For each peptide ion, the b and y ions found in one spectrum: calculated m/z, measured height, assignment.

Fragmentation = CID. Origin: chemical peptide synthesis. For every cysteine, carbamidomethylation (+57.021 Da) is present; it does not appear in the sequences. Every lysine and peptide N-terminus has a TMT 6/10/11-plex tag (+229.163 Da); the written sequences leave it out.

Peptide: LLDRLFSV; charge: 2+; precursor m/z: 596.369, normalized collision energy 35
mz[987.619]=3 (b6)
mz[849.483]=38 (y7)
mz[736.399]=14 (y6)
mz[621.372]=86 (y5)
mz[571.365]=100 (b3)
mz[537.829]=62 (b7²⁺)
mz[494.313]=28 (b6²⁺)
mz[456.338]=14 (b2)
mz[420.779]=10 (b5²⁺)
mz[364.237]=28 (b4²⁺)
mz[343.254]=69 (b1)
mz[205.118]=7 (y2)

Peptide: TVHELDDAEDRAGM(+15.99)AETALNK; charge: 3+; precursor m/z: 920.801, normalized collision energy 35
mz[1354.632]=33 (b10)
mz[1239.605]=22 (b9)
mz[1215.592]=11 (y20²⁺)
mz[1193.063]=11 (b20²⁺)
mz[1166.058]=22 (y19²⁺)
mz[1097.528]=11 (y18²⁺)
mz[1039.526]=56 (b7)
mz[1033.007]=22 (y17²⁺)
mz[993.457]=11 (b16²⁺)
mz[976.465]=11 (y16²⁺)
mz[924.499]=22 (b6)
mz[893.417]=100 (b14²⁺)
mz[861.438]=89 (y14²⁺)
mz[775.488]=22 (y5)
mz[761.398]=33 (y12²⁺)
mz[703.885]=56 (y11²⁺)
mz[696.388]=22 (b4)
mz[674.440]=11 (y4)
mz[430.286]=11 (b2)

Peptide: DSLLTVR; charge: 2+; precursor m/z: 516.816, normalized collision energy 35
mz[858.513]=42 (b6)
mz[759.445]=100 (b5)
mz[688.435]=82 (y6)
mz[658.397]=88 (b4)
mz[601.403]=14 (y5)
mz[545.313]=54 (b3)
mz[488.319]=14 (y4)
mz[432.229]=19 (b2)
mz[375.235]=8 (y3)
mz[345.197]=51 (b1)
mz[344.721]=2 (y6²⁺)
mz[274.187]=8 (y2)
mz[175.119]=52 (y1)

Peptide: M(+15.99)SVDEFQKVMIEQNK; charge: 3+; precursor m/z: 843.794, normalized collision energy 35
mz[1077.088]=50 (y14²⁺)
mz[991.544]=50 (y6)
mz[984.037]=25 (y12²⁺)
mz[956.502]=25 (b12²⁺)
mz[926.524]=100 (y11²⁺)
mz[891.980]=25 (b11²⁺)
mz[862.003]=50 (y10²⁺)
mz[860.504]=50 (y5)
mz[769.918]=50 (b9²⁺)
mz[747.420]=75 (y4)
mz[618.377]=50 (y3)

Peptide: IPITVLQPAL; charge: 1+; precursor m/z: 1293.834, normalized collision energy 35
mz[1162.740]=12 (b9)
mz[1091.703]=2 (b8)
mz[994.650]=100 (b7)
mz[951.587]=10 (y9)
mz[866.591]=35 (b6)
mz[753.507]=25 (b5)
mz[654.439]=11 (b4)
mz[553.391]=5 (b3)
mz[541.334]=1 (y5)

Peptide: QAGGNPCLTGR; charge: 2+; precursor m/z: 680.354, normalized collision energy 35
mz[1185.588]=13 (b10)
mz[1128.567]=8 (b9)
mz[1027.519]=19 (b8)
mz[1002.479]=87 (y10)
mz[931.441]=55 (y9)
mz[914.435]=23 (b7)
mz[874.420]=13 (y8)
mz[817.398]=7 (y7)
mz[754.405]=4 (b6)
mz[703.356]=41 (y6)
mz[657.352]=100 (b5)
mz[606.303]=5 (y5)
mz[543.309]=13 (b4)
mz[501.743]=2 (y10²⁺)
mz[486.287]=14 (b3)
mz[446.272]=7 (y4)
mz[429.266]=27 (b2)
mz[358.229]=57 (b1)
mz[333.188]=5 (y3)
mz[232.140]=3 (y2)

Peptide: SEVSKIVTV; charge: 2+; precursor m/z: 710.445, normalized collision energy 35
mz[1201.756]=1 (b7)
mz[1103.687]=5 (y8)
mz[1102.687]=2 (b6)
mz[989.603]=2 (b5)
mz[974.645]=10 (y7)
mz[875.576]=11 (y6)
mz[788.544]=3 (y5)
mz[651.905]=41 (b8²⁺)
mz[632.345]=4 (b4)
mz[601.381]=100 (b7²⁺)
mz[551.847]=72 (b6²⁺)
mz[545.313]=6 (b3)
mz[495.305]=33 (b5²⁺)
mz[487.826]=1 (y7²⁺)
mz[446.245]=11 (b2)
mz[317.202]=3 (b1)